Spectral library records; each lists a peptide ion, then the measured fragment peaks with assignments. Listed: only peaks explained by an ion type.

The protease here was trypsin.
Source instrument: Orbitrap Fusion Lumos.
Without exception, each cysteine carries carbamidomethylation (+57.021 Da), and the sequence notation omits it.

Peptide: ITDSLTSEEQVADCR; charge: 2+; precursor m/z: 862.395
BEGIN PEAKS
1194.5059=1.00 "y10"
335.1496=0.90 "y2"
1093.4587=0.70 "y9"
877.3837=0.31 "y7"
1006.4291=0.22 "y8"
1509.6547=0.21 "y13"
399.1873=0.20 "b4-H2O"
1394.6235=0.19 "y12"
748.3405=0.19 "y6"
521.2140=0.17 "y4"
1307.5918=0.17 "y11"
286.1033=0.14 "TDS-H2O internal"
620.2819=0.12 "y5"
187.1437=0.12 "a2"
175.1186=0.12 "y1"
304.1137=0.12 "TDS internal"
215.1383=0.11 "b2"
417.1979=0.10 "b4"
217.0815=0.09 "TD internal"
318.1245=0.07 "y2-NH3"
450.1788=0.07 "y3"
988.4225=0.07 "y8-H2O"
312.1558=0.06 "b3-H2O"
1176.4976=0.06 "y10-H2O"
731.3176=0.06 "y6-NH3"
1610.6992=0.06 "y14"
1075.4440=0.05 "y9-H2O"
298.1389=0.05 "DSL-H2O internal"
197.1280=0.05 "b2-H2O"
203.0655=0.04 "DS internal"
330.1659=0.04 "b3"
369.1408=0.04 "EEQ-H2O internal"
1177.4841=0.04 "y10-NH3"
859.3713=0.04 "y7-H2O"
201.1229=0.04 "SL internal"
258.1078=0.04 "EQ internal"
389.2026=0.04 "a4"
173.1278=0.04 "SL-CO internal"
240.0972=0.03 "EQ-H2O internal"
387.1522=0.03 "EEQ internal"
302.1720=0.03 "a3"
433.1495=0.03 "y3-NH3"
603.2537=0.03 "y5-NH3"
447.1727=0.02 "TSEE internal"
730.3297=0.02 "y6-H2O"
474.1805=0.02 "SEEQ internal"
504.1878=0.02 "y4-NH3"
316.1505=0.02 "DSL internal"
189.0869=0.02 "TS internal"
199.0716=0.02 "TD-H2O internal"
158.0916=0.02 "y1-NH3"
613.3171=0.02 "b6-H2O"
860.3641=0.02 "y7-NH3"
171.0763=0.01 "TS-H2O internal"
230.1128=0.01 "EQ-CO internal"
346.1234=0.01 "SEE internal"
END PEAKS
Confidence: near certain, 99%

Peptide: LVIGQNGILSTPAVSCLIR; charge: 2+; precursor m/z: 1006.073
BEGIN PEAKS
1216.6624=1.00 "y11"
1103.5800=0.91 "y10"
915.5020=0.76 "y8"
1500.8103=0.47 "y14"
1386.7644=0.43 "y13"
1016.5497=0.22 "y9"
1329.7448=0.14 "y12"
213.1595=0.14 "b2"
175.1186=0.14 "y1"
185.1644=0.11 "a2"
648.3450=0.11 "y5"
1686.8699=0.10 "y16 13C"
1685.8783=0.08 "y16"
299.1703=0.08 "IGQ internal"
169.0968=0.07 "PA internal"
747.4200=0.05 "y6"
285.1551=0.05 "NGI internal"
1668.8735=0.05 "y16-NH3"
1483.7600=0.05 "y14-NH3"
171.1125=0.04 "IG internal"
665.3597=0.04 "b7-NH3"
1798.9536=0.04 "y17"
413.2130=0.04 "IGQN internal"
398.2394=0.03 "VIGQ internal"
300.1307=0.03 "GQN internal"
268.1631=0.03 "PAV internal"
898.4768=0.03 "y8-NH3"
172.0718=0.03 "NG internal"
201.1233=0.03 "LS internal"
288.2041=0.03 "y2"
401.2873=0.03 "y3"
544.2866=0.03 "y4-NH3"
271.1752=0.02 "y2-NH3"
243.1091=0.02 "QN internal"
END PEAKS
Confidence: near certain, 99%

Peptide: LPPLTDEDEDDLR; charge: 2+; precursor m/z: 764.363
BEGIN PEAKS
183.1487=1.00 "a2"
211.1436=1.00 "b2"
288.2027=0.75 "y2"
1317.5786=0.66 "y11"
1414.6249=0.54 "y12"
1107.4468=0.42 "y9"
175.1187=0.35 "y1"
403.2296=0.17 "y3"
END PEAKS
Confidence: near certain, 99%